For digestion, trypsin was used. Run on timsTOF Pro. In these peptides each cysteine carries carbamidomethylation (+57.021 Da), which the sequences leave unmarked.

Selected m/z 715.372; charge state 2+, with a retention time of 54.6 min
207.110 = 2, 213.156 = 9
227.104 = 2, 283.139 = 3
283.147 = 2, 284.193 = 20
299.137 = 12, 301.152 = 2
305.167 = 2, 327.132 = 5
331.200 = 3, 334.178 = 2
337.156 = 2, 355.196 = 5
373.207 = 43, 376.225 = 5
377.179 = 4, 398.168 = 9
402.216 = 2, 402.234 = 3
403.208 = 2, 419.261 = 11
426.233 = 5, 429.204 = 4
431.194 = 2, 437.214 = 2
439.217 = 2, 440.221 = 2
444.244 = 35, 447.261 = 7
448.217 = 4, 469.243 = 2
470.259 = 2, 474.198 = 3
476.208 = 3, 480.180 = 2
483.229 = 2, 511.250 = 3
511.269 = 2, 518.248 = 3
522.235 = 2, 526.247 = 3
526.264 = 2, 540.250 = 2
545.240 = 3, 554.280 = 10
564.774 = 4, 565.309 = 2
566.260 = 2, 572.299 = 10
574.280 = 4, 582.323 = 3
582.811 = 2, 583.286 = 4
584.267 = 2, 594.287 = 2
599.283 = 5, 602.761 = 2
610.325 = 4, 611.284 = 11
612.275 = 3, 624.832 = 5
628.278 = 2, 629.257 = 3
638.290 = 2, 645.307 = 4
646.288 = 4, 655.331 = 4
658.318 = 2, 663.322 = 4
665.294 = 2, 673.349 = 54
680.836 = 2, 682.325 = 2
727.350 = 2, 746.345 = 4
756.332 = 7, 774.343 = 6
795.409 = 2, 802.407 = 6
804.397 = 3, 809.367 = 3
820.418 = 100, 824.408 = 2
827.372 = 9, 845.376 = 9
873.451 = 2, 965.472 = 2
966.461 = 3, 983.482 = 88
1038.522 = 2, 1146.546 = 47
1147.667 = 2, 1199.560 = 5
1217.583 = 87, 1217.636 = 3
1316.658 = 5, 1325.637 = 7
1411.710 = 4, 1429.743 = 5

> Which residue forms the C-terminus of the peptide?
Lysine, i.e. K.

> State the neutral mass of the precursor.
Evaluating 2 × (m/z − 1.00728) gives 1428.729 Da.

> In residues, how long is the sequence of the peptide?
Length: 12 residues.

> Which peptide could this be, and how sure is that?
1. LVAYYFTQAPEK 0.99

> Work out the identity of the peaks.
820.418 y(7), 983.482 y(8), 1217.583 y(10), 673.349 y(6), 1146.546 y(9), 373.207 y(3), 444.244 y(4), 284.193 b(3), 299.137 int YY-CO, 419.261 a(4), 572.299 y(5), 398.168 int AYY, 213.156 b(2), 447.261 b(4), 802.407 y(7)-H2O, 1316.658 y(11), 426.233 y(4)-H2O, 355.196 y(3)-H2O, 1199.560 y(10)-H2O, 327.132 int YY, 610.325 b(5), 448.217 int FTQA, 377.179 int FTQ, 564.774 y(9)-H2O(2+), 655.331 y(6)-H2O, 474.198 int YYF, 283.139 int TQA-H2O, 545.240 int AYYF, 966.461 y(8)-NH3, 965.472 y(8)-H2O, 227.104 int PE, 334.178 int VAY, 301.152 int TQA

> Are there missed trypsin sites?
Zero missed sites.